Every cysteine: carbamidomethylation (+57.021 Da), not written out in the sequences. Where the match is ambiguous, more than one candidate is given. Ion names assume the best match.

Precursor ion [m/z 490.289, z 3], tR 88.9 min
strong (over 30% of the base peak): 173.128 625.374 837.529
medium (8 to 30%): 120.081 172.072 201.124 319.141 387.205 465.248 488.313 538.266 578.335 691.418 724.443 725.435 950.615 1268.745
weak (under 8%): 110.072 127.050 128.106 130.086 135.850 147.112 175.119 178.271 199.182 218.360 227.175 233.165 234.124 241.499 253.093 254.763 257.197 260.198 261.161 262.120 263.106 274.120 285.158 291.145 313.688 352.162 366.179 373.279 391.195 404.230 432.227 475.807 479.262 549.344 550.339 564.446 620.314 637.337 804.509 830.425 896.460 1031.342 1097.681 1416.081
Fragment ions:
147.112  y1
260.198  y2
373.279  y3
488.313  y4
625.374  y5
724.443  y6
837.529  y7
950.615  y8
475.807  y8^2+
1097.681  y9
549.344  y9^2+
1268.745  y11
691.418  y12^2+
201.124  b2
130.086  y1-NH3
173.128  a2
172.072  int. GN
199.182  int. IL-CO
227.175  int. IL
233.165  int. FI-CO
234.124  int. NF-CO
253.093  int. HD
261.161  int. FI
262.120  int. NF
285.158  int. LGN
319.141  int. GNF
352.162  int. VHD
366.179  int. HDI
432.227  int. LGNF
465.248  int. LVHD
479.262  int. HDII
110.072  imm(H)
120.081  imm(F)
Match: SLGNFILVHDIIK - 99%
Modified residues: none
Calculated mass: 1467.8449 Da
Backbone bonds with an ion: 11 of 12
Protein match: Cysteine--tRNA ligase (cysS, Q932G0)
Protein positions: 269-281
Taxon: Staphylococcus aureus
Neutral mass: 1467.845 Da
Order taken from the database: G3-N4

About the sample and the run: The origin of the sample is Staphylococcus aureus. Cleaved with trypsin. Mass spectrometer used: Orbitrap Fusion Lumos.